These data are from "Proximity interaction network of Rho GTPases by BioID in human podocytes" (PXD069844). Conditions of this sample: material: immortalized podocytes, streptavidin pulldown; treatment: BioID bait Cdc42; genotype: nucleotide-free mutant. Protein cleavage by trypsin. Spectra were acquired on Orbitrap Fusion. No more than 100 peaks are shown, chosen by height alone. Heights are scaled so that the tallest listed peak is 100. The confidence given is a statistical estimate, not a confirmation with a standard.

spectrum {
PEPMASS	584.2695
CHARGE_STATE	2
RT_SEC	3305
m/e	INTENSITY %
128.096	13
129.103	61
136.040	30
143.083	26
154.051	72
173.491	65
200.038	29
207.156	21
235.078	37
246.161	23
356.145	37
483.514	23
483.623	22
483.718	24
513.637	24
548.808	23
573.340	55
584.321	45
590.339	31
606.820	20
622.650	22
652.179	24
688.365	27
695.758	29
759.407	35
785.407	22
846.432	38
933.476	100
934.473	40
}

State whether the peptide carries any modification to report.
Yes. Modification entry: oxidation on M2.

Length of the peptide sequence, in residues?
11 residues in total.

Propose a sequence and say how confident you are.
SM[Oxidation]SSADVEVAR 99%

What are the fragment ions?
235.078 (b2), 246.161 (y2), 573.340 (y5), 688.365 (y6), 759.407 (y7), 846.432 (y8), 933.476 (y9), 934.473 (y9 iso1)